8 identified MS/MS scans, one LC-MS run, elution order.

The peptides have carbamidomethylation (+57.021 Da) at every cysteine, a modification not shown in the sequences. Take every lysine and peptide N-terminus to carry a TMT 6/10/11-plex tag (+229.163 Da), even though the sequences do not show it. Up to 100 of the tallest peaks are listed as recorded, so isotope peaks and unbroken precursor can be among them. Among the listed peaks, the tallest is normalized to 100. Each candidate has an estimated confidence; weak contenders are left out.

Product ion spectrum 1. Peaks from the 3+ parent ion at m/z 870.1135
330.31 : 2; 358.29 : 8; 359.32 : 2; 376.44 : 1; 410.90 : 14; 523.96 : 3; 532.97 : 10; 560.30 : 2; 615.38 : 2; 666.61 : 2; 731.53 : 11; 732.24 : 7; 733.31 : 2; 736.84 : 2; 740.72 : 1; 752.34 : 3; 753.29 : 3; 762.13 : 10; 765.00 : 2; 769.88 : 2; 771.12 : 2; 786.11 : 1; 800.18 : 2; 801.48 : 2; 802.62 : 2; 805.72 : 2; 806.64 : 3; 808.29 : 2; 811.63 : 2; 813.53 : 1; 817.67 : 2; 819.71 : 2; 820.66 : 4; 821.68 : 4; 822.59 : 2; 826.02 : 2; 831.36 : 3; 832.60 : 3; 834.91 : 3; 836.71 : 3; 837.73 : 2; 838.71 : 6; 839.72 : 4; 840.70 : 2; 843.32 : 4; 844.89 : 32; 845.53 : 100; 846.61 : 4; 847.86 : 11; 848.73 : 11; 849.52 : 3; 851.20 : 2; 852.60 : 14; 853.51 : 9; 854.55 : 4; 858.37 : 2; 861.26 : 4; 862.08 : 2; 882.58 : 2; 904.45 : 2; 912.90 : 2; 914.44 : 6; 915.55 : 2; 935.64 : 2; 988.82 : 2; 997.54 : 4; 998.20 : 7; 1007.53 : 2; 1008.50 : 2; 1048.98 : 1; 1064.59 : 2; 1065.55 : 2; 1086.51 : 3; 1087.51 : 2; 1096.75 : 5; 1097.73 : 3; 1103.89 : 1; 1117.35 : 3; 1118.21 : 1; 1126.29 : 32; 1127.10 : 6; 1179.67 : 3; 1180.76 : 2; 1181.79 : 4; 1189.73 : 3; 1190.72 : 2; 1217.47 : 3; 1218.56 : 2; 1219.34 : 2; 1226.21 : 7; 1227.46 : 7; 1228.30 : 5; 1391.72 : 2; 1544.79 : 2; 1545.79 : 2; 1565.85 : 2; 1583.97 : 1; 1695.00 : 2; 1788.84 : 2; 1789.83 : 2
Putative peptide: QPCPSDGDMVIDEDKSK 99%
Calculated mass: 2607.3129 Da
Bond coverage: 8 of 16
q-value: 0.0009
Taxon: Mus musculus
Ion assignments:
m/z 330.31: a1
m/z 410.90: y3^2+
m/z 532.97: y5^2+
m/z 762.13: y9^2+
m/z 820.66: y3
m/z 847.86: y11^2+
m/z 914.44: b6
m/z 915.55: b6 isotope
m/z 997.54: y14^2+
m/z 1086.51: b8
m/z 1087.51: b8 isotope
m/z 1126.29: y16^2+
m/z 1179.67: y6
m/z 1180.76: y6 isotope
m/z 1217.47: b9
m/z 1218.56: b9 isotope
m/z 1544.79: b12
m/z 1545.79: b12 isotope

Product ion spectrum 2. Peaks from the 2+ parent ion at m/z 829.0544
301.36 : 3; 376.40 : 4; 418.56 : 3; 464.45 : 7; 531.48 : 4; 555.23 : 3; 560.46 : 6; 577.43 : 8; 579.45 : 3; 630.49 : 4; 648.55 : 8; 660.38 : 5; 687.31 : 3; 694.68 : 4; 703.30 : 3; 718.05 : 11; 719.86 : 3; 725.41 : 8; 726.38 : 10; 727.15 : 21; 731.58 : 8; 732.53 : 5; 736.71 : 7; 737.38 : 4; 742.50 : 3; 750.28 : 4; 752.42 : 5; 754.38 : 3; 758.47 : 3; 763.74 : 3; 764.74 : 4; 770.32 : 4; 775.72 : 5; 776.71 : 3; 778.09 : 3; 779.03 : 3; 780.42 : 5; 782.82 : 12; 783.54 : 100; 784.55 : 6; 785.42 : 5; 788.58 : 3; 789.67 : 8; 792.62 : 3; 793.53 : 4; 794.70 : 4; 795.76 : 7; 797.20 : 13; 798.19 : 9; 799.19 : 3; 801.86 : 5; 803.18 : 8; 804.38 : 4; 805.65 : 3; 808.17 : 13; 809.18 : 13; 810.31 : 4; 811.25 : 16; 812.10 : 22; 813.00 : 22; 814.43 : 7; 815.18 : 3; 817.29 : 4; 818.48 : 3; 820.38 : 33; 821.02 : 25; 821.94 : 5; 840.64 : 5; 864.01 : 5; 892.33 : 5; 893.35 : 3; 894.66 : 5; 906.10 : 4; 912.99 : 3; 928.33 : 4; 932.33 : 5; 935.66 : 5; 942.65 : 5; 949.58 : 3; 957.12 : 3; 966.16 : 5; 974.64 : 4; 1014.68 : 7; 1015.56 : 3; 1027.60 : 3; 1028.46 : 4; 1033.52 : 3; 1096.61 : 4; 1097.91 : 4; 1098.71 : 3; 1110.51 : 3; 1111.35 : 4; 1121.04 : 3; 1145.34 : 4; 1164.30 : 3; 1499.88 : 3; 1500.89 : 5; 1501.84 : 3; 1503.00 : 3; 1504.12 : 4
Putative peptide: GGVSLPALKK 90%
Calculated mass: 1656.0907 Da
Bond coverage: 3 of 9
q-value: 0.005
Ion assignments:
m/z 376.40: y1
m/z 648.55: y8-H2O^2+
m/z 783.54: a7
m/z 793.53: b7-H2O
m/z 811.25: b7
m/z 820.38: precursor-H2O^2+
m/z 821.02: precursor-NH3^2+
m/z 1014.68: y5
m/z 1015.56: y5 isotope

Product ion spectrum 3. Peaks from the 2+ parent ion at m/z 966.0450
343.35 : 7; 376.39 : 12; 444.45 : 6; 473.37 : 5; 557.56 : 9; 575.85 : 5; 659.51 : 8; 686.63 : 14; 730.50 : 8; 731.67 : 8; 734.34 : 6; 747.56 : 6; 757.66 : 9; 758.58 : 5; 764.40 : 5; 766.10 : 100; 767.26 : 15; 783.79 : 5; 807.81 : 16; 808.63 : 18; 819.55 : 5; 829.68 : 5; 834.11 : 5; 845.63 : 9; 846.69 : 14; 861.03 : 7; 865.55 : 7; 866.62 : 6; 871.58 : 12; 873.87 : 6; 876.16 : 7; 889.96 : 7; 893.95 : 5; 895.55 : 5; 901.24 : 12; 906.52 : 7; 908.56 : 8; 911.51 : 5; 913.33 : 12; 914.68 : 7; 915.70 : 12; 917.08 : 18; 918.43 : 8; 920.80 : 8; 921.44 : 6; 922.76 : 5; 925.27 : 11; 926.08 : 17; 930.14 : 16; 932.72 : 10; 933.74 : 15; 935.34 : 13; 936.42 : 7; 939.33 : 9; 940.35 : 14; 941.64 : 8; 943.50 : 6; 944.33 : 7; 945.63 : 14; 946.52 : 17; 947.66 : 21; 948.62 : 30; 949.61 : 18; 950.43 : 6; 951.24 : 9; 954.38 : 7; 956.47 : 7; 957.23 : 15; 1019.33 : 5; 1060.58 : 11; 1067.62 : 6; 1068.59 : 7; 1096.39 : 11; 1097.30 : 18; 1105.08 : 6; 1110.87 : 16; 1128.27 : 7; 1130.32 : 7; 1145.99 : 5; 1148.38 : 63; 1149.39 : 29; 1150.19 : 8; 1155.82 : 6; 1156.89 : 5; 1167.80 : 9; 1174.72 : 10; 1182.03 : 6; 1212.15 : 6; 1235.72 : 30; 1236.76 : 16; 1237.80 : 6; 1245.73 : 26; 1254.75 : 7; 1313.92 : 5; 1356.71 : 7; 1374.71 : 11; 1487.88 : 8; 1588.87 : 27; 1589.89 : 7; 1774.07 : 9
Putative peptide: ITLEANSQSVSVQGIR 99%
Calculated mass: 1930.0686 Da
Bond coverage: 9 of 15
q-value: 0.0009
Taxon: Mus musculus
Ion assignments:
m/z 343.35: b1
m/z 444.45: b2
m/z 473.37: y4
m/z 557.56: b3
m/z 659.51: y6
m/z 686.63: b4
m/z 757.66: b5
m/z 845.63: y8
m/z 871.58: b6
m/z 941.64: b7-NH3
m/z 956.47: y9-NH3
m/z 957.23: precursor-H2O^2+
m/z 1060.58: y10
m/z 1068.59: b8-H2O
m/z 1155.82: b9-H2O
m/z 1156.89: b9-H2O isotope
m/z 1174.72: y11
m/z 1245.73: y12
m/z 1254.75: b10-H2O
m/z 1356.71: y13-H2O
m/z 1374.71: y13
m/z 1487.88: y14
m/z 1588.87: y15
m/z 1589.89: y15 isotope

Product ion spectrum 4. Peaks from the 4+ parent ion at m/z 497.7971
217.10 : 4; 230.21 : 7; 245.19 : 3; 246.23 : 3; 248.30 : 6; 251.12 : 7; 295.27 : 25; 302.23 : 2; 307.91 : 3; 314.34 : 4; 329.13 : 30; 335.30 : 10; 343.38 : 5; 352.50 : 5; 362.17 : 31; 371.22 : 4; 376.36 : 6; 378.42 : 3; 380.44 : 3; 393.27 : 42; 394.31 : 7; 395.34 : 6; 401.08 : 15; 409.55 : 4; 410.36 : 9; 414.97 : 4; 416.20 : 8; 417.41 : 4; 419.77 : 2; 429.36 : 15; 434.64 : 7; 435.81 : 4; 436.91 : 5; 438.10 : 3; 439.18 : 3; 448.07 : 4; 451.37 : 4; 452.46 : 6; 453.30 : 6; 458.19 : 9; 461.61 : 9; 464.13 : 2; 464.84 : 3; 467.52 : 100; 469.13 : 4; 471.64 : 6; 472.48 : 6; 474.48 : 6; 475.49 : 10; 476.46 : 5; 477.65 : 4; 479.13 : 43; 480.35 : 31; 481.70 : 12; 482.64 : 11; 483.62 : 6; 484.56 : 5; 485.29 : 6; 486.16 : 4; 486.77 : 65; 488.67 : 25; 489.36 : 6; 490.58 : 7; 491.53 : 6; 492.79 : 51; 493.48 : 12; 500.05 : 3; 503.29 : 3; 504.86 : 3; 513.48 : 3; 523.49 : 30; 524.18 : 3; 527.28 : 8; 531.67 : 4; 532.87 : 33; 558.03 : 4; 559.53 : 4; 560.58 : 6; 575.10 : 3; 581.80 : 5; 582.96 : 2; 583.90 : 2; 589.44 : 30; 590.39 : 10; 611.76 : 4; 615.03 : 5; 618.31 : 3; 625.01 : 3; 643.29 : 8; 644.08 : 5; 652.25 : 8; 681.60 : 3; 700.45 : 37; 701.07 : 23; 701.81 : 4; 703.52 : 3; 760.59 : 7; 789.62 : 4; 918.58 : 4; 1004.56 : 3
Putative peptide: LHFKPFGNPVFAR 99%
Calculated mass: 1987.1562 Da
Bond coverage: 5 of 12
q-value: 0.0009
Taxon: Mus musculus
Ion assignments:
m/z 295.27: y5^2+
m/z 393.27: y3
m/z 394.31: y3 isotope
m/z 410.36: b6^3+
m/z 429.36: b7^3+
m/z 467.52: b8^3+
m/z 492.79: b4^2+
m/z 532.87: b10^3+
m/z 589.44: y5
m/z 590.39: y5 isotope
m/z 700.45: b8^2+
m/z 703.52: y6
m/z 760.59: y7
m/z 1004.56: y9

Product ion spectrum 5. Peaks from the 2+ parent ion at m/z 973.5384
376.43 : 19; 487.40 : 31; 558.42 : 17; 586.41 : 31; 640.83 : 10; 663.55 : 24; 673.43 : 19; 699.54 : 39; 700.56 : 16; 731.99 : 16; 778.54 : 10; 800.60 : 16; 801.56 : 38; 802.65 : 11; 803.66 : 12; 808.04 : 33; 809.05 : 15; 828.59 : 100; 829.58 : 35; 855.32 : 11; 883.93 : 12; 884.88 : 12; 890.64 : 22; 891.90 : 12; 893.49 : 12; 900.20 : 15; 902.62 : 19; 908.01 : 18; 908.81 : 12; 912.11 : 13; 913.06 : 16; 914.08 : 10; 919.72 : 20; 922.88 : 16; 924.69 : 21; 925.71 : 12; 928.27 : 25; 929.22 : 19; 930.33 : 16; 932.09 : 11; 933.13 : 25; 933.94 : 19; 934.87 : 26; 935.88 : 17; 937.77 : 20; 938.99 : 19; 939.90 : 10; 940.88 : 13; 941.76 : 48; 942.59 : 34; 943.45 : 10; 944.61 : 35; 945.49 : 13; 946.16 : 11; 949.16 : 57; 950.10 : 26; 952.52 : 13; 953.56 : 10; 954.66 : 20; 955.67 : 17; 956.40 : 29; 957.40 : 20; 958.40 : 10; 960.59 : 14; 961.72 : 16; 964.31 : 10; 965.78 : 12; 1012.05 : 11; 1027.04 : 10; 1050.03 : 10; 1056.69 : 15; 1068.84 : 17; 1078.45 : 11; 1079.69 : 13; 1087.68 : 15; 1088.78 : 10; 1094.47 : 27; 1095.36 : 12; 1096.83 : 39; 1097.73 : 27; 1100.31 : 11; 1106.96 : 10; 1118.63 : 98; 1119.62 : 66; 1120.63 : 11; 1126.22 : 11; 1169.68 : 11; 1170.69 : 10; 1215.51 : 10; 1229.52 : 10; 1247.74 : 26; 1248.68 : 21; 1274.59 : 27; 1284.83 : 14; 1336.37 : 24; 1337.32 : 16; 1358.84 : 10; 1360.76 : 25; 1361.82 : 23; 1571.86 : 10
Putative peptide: EQVLEPMLNGTEK 99%
Calculated mass: 1945.0596 Da
Bond coverage: 8 of 12
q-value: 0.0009
Taxon: Mus musculus
Ion assignments:
m/z 376.43: y1
m/z 487.40: b2
m/z 558.42: a3
m/z 586.41: b3
m/z 663.55: y4
m/z 699.54: b4
m/z 700.56: b4 isotope
m/z 800.60: a5
m/z 828.59: b5
m/z 829.58: b5 isotope
m/z 890.64: y6
m/z 1056.69: b7
m/z 1118.63: y8
m/z 1119.62: y8 isotope
m/z 1169.68: b8
m/z 1170.69: b8 isotope
m/z 1247.74: y9
m/z 1248.68: y9 isotope
m/z 1360.76: y10
m/z 1361.82: y10 isotope

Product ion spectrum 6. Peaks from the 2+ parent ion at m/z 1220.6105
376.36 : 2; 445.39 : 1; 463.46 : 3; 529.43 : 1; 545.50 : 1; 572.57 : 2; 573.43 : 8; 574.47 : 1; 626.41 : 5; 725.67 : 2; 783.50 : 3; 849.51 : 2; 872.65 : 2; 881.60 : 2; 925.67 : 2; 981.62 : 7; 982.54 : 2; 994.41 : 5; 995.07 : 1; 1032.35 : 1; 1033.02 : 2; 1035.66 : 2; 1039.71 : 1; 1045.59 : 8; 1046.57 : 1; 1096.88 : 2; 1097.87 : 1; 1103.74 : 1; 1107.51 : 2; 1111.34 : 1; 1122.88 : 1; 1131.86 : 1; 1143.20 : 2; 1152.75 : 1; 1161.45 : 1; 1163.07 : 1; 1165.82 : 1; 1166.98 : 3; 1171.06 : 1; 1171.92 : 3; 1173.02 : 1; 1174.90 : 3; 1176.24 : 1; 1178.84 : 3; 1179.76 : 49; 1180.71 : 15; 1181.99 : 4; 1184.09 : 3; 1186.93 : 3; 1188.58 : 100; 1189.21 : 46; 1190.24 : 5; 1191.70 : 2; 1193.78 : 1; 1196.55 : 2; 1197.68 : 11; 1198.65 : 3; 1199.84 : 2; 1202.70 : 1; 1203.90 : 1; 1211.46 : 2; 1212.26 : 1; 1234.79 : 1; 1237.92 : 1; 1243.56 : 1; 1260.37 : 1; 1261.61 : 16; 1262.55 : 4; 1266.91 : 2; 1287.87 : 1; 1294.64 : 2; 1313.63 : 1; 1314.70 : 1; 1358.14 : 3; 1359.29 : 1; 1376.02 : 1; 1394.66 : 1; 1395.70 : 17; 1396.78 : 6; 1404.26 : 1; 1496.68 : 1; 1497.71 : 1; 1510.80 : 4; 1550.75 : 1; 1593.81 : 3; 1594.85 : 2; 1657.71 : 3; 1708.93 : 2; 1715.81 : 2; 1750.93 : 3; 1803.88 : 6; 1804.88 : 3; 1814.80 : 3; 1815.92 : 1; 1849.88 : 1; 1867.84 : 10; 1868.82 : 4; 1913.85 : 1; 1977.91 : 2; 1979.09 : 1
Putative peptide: NTQPIM[+15.9949]DTDGSYFVYSK 99%
Calculated mass: 2439.2034 Da
Bond coverage: 8 of 16
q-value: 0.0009
Ion assignments:
m/z 463.46: y2
m/z 573.43: b3
m/z 574.47: b3 isotope
m/z 626.41: y3
m/z 783.50: b5
m/z 1045.59: b7
m/z 1046.57: b7 isotope
m/z 1179.76: y8
m/z 1180.71: y8 isotope
m/z 1261.61: b9
m/z 1262.55: b9 isotope
m/z 1294.64: y9
m/z 1395.70: y10
m/z 1396.78: y10 isotope
m/z 1510.80: y11
m/z 1657.71: y12
m/z 1814.80: b14
m/z 1815.92: b14 isotope
m/z 1867.84: y14
m/z 1868.82: y14 isotope

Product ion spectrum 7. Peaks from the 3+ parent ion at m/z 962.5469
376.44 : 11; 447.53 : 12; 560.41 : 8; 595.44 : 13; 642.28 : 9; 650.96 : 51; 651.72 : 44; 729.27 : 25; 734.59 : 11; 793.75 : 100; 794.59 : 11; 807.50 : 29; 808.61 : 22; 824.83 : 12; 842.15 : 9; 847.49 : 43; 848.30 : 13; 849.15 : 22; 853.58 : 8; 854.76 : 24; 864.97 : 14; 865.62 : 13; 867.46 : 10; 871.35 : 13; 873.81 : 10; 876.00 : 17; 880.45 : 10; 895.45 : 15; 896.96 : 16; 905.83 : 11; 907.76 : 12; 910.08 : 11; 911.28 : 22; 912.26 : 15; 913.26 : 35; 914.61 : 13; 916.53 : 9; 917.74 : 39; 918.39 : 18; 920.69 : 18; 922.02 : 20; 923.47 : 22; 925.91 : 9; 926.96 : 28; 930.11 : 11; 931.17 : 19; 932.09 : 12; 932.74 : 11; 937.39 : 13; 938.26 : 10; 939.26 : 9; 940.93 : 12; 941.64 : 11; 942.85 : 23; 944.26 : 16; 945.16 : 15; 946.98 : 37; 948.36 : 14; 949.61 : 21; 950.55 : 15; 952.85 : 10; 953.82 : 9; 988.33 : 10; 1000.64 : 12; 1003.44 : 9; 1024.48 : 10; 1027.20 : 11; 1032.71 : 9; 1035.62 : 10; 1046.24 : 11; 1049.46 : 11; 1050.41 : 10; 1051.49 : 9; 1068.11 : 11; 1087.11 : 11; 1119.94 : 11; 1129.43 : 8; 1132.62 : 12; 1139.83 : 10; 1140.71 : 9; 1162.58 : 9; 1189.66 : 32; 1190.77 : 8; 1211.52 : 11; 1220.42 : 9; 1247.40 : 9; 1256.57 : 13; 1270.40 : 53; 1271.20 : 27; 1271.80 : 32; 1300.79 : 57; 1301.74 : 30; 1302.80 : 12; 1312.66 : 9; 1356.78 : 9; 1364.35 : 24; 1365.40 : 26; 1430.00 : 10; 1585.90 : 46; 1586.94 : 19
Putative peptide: KDWTEAPGLEPPATSLSTVAK 99%
Calculated mass: 2884.6155 Da
Bond coverage: 9 of 20
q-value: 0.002
Taxon: Mus musculus
Ion assignments:
m/z 376.44: y1
m/z 595.44: b6^2+
m/z 650.96: y11^2+
m/z 734.59: y5
m/z 793.75: b10^2+
m/z 842.15: b11^2+
m/z 847.49: y6
m/z 848.30: y6 isotope
m/z 849.15: y15^2+
m/z 916.53: y7-H2O
m/z 1035.62: y8
m/z 1189.66: b6
m/z 1190.77: b6 isotope
m/z 1220.42: b19^2+
m/z 1300.79: y11
m/z 1301.74: y11 isotope
m/z 1430.00: y12
m/z 1585.90: b10
m/z 1586.94: b10 isotope

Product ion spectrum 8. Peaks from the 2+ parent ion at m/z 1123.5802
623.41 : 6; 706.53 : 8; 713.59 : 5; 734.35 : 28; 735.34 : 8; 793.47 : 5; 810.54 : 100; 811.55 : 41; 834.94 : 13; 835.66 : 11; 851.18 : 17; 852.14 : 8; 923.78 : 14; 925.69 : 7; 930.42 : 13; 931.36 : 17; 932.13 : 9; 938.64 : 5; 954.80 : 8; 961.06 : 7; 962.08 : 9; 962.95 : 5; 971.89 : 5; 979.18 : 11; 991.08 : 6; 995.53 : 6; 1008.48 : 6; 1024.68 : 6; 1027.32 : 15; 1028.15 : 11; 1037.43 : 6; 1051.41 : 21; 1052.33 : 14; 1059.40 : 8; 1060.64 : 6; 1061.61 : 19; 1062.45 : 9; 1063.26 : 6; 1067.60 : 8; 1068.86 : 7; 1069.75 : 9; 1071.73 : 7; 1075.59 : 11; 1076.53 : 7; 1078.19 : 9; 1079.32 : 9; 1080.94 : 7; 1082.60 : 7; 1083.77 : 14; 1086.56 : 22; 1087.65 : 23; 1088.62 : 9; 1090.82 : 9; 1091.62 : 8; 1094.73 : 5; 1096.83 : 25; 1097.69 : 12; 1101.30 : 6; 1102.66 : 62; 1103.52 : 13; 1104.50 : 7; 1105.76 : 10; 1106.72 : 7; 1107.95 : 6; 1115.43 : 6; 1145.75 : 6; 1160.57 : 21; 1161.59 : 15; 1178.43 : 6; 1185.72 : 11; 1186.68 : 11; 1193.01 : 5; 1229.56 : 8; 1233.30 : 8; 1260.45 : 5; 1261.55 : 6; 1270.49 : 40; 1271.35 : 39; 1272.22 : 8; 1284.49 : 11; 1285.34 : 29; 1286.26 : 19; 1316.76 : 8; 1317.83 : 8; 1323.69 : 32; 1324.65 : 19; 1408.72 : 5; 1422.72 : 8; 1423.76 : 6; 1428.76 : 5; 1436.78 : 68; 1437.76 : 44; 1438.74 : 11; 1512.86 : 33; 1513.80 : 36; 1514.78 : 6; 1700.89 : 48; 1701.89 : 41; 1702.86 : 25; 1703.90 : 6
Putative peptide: ECSQPVMVYIPPQAELR 90%
Calculated mass: 2245.1438 Da
Bond coverage: 7 of 16
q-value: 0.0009
Taxon: Mus musculus
Ion assignments:
m/z 713.59: y6
m/z 734.35: b4
m/z 735.34: b4 isotope
m/z 793.47: y7-NH3
m/z 810.54: y7
m/z 811.55: y7 isotope
m/z 930.42: b6
m/z 1061.61: b7
m/z 1062.45: b7 isotope
m/z 1086.56: y9
m/z 1160.57: b8
m/z 1161.59: b8 isotope
m/z 1185.72: y10
m/z 1316.76: y11
m/z 1317.83: y11 isotope
m/z 1323.69: b9
m/z 1324.65: b9 isotope
m/z 1408.72: a10
m/z 1436.78: b10
m/z 1437.76: b10 isotope
m/z 1512.86: y13
m/z 1513.80: y13 isotope

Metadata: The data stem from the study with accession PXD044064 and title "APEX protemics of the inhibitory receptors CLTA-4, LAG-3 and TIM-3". The analysed material came from Mus musculus. Experimental condition: strain: CL4 TCR transgenic BALB/c; material: CD8+ cytotoxic T cells; medium: IL-2 medium; extract: streptavidin pull-down of APEX2 biotinylated proteins. Protein digestion was performed with trypsin. Instrument: Orbitrap Fusion, CID. Expect fragment mass errors of up to 0.5 m/z.